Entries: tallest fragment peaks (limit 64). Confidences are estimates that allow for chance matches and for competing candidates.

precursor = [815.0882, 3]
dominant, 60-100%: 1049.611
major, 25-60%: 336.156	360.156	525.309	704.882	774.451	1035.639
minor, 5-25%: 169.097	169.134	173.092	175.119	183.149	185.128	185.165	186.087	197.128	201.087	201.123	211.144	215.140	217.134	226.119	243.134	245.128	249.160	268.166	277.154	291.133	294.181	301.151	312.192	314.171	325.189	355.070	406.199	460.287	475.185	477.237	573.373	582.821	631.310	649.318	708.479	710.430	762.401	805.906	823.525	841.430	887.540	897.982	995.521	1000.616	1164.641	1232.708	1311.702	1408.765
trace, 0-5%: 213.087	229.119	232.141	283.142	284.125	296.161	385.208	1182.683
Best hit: TAYLEALASDPFDPEIHLALTR
Match probability: 99%
Modifications: none; Theoretical neutral mass: 2442.2431 Da; Bond coverage: 14 of 21; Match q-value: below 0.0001; Organism: Myxococcus xanthus; Residues the ladder does not order: T1-A2, L4-A6, S9-D10, P14-E15, A19-T21
Labelled peaks: 175.119 is y1; 460.287 is y4; 573.373 is y5; 710.430 is y6; 823.525 is y7; 1049.611 is y9; 525.309 is y9²⁺; 1164.641 is y10; 582.821 is y10²⁺; 1311.702 is y11; 1408.765 is y12; 704.882 is y12²⁺; 805.906 is y14²⁺; 841.430 is y15²⁺; 897.982 is y16²⁺; 173.092 is b2; 336.156 is b3; 649.318 is b6; 762.401 is b7; 631.310 is b6-H2O; 185.128 is AL internal; 197.128 is LT-H2O internal; 201.087 is EA internal; 213.087 is DP internal; 215.140 is LT internal; 217.134 is PF-CO internal; 243.134 is LE internal; 245.128 is PF internal; 249.160 is YL-CO internal; 277.154 is YL internal; 296.161 is LEA-H2O internal; 314.171 is LEA internal; 360.156 is DPF internal; 385.208 is EALA internal; 406.199 is YLE internal; 475.185 is DPFD internal; 477.237 is AYLE internal

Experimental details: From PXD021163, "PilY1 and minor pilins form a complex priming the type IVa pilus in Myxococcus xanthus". Sampled organism(s): Myxococcus xanthus DK 1622. Conditions of this sample: strain: DK1622 derivative. Protease: trypsin. Spectrometer: Q Exactive.